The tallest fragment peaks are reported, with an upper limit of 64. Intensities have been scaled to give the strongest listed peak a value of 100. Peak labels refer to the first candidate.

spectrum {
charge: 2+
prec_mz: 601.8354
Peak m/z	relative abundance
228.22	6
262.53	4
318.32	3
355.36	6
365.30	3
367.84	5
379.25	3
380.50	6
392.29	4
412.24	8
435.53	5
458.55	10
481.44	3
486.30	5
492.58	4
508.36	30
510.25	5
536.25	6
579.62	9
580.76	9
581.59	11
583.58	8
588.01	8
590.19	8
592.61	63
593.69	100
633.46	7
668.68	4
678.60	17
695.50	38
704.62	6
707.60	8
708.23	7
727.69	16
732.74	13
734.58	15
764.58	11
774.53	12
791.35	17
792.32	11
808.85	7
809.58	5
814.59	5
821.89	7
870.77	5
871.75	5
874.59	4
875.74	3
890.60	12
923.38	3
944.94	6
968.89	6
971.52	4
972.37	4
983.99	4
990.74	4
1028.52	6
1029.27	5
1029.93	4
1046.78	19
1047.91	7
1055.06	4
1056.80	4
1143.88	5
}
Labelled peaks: 592.61 p-H2O^2+, 695.50 b7, 508.36 y4, 1046.78 y10, 678.60 b7-NH3, 791.35 y7, 734.58 y6, 774.53 y7-NH3, 890.60 y8, 792.32 y7 13C, 412.24 b4, 1047.91 y10 13C, 367.84 y6^2+
Top candidate: RGVVGPELYGR (99%)
Mass error: -0.4 ppm
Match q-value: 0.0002
Protein match: Epiplakin (EPPK1, P58107)
Position in protein: 990-1000
Order not fixed by the main ion series: G2-V3, P6-E7, L8-R11

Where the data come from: Sample from Homo sapiens. Digestion enzyme: trypsin. MS2 resolution: low (0.5 m/z tolerance).